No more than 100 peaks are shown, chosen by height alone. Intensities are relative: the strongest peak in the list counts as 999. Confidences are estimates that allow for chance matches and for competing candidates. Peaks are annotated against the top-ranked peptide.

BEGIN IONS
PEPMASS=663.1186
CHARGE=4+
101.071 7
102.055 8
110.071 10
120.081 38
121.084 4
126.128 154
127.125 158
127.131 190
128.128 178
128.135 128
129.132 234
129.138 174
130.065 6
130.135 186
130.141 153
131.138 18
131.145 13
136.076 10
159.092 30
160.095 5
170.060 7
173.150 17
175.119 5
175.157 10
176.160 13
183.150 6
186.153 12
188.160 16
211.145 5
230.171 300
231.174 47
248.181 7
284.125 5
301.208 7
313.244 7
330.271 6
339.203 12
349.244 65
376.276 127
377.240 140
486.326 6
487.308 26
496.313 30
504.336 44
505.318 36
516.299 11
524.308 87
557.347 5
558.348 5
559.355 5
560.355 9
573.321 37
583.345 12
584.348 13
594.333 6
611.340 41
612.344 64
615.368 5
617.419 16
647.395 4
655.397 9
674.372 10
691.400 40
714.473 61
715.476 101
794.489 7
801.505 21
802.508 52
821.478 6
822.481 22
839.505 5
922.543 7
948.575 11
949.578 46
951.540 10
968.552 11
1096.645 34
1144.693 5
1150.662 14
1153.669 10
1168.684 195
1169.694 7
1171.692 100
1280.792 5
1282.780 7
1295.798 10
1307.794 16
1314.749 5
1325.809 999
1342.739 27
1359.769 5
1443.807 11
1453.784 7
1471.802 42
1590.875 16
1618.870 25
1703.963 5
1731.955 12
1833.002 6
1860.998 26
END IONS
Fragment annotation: 101.07 (Q immonium) | 102.06 (E immonium) | 120.08 (F immonium) | 121.08 (F immonium iso1) | 126.13 (reporter ion) | 127.13 (reporter ion) | 127.13 (reporter ion) | 128.13 (reporter ion) | 128.14 (reporter ion) | 129.13 (reporter ion) | 129.14 (reporter ion) | 130.14 (reporter ion) | 130.14 (reporter ion) | 131.14 (reporter ion) | 131.15 (reporter ion) | 159.09 (W immonium) | 160.10 (W immonium iso1) | 230.17 (whole tag) | 231.17 (whole tag iso1) | 301.21 (b1) | 376.28 (y1) | 487.31 (y2-H2O) | 505.32 (y2) | 516.30 (b4) | 573.32 (b5) | 674.37 (y3-NH3) | 691.40 (y3) | 1314.75 (a10) | 1342.74 (b10) | 1453.78 (b11-NH3)
Call: (tmt)-AGGTGPGEEK(tmt)QFLEVWEK(tmt)
P(correct): 90%
Modified residues: a TMT 6/10/11-plex tag on the N-terminus, a TMT 6/10/11-plex tag on K10 and a TMT 6/10/11-plex tag on K18 | Intensity explained: 47% | Bonds covered: 7 of 17 | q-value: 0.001 | Species: Homo sapiens | Precursor neutral mass: 2648.445 Da | Residues the ladder does not order: G2-T4, P6-K10, Q11-V15

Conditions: The sample analysed here came from Homo sapiens. Conditions of this sample: strain: iPSC line with NKX2-1 GFP and SFTPC tdTomato reporters; material: iPSC-derived alveolar epithelial type 2 cells; genotype: doxycycline-inducible KRAS G12D in AAVS1; extract: whole proteome; tmt mix: doxycycline vs vehicle. Digestion was done with trypsin. Acquisition was done on Q Exactive HF-X. Fragment m/z values are singly charged equivalents where a charge could be assigned, and as recorded otherwise.